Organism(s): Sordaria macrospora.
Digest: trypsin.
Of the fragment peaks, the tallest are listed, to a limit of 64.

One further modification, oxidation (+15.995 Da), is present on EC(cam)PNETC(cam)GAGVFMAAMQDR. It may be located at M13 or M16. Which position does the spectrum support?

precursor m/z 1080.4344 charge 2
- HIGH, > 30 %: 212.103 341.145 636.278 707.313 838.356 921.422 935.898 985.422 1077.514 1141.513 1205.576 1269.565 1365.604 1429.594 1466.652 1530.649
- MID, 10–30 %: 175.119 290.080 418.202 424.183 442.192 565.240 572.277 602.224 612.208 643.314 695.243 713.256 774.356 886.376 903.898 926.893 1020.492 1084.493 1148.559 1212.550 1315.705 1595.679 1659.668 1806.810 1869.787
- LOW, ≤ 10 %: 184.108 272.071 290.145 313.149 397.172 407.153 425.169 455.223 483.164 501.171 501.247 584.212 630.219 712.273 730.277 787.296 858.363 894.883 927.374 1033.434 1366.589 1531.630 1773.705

There is a fit between y4 at 565.240, y5 at 636.278 and y6 at 707.313 and M16, and none between y4 at 565.240, y5 at 636.278 and y6 at 707.313 and M13. The site of modification is M16; the peptide is EC(cam)PNETC(cam)GAGVFMAAM(ox)QDR.

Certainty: 0.99
Peak annotations: 175.119: y1; 184.108: PN-CO internal; 212.103: PN internal; 272.071: b2-H2O; 290.080: b2; 290.145: y2; 341.145: PNE internal; 418.202: y3; 442.192: PNET internal; 483.164: b4-H2O; 501.171: b4; 565.240: y4; 572.277: y5-CH4SO; 602.224: a5; 612.208: b5-H2O; 630.219: b5; 636.278: y5; 643.314: y6-CH4SO; 707.313: y6; 713.256: b6-H2O; 774.356: y7-CH4SO; 838.356: y7; 903.898: y17-CH4SO²⁺; 921.422: y8-CH4SO; 926.893: y17-H2O²⁺; 935.898: y17²⁺; 985.422: y8; 1020.492: y9-CH4SO; 1077.514: y10-CH4SO; 1084.493: y9; 1141.513: y10; 1205.576: y12-CH4SO; 1212.550: y11; 1269.565: y12; 1365.604: y13-CH4SO; 1429.594: y13; 1466.652: y14-CH4SO; 1530.649: y14